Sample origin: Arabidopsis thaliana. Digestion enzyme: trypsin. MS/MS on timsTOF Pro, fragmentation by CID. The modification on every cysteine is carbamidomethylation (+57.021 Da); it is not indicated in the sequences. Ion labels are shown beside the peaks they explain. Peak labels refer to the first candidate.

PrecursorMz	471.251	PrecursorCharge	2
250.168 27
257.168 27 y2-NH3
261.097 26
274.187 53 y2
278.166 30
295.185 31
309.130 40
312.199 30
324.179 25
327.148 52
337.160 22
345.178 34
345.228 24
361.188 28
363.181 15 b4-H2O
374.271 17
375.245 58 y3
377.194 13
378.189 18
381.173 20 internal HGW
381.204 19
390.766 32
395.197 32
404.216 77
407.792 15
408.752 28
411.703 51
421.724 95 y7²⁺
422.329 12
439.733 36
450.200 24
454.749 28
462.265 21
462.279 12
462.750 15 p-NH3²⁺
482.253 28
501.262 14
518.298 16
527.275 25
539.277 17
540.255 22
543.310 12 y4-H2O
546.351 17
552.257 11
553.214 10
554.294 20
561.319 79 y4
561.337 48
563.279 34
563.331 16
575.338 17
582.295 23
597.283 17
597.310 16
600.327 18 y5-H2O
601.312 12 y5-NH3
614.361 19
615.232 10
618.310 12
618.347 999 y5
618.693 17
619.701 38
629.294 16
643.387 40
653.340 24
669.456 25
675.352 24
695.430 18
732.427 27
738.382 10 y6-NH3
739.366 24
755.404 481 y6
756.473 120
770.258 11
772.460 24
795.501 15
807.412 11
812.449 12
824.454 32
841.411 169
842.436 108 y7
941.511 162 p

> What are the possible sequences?
VSHGWTVR
Posterior probability: 0.99

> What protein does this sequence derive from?
Dienelactone hydrolase domain-containing protein (At3g23600, A0A654FBX6), residues 204 to 211 (shared; other genes: 3).

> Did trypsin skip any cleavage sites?
No, none.

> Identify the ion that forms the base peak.
Peak at m/z 618.347, assigned y5: the last 5 residues (GWTVR), charge 1+.

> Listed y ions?
y2, y3, y4, y5, y6 and y7.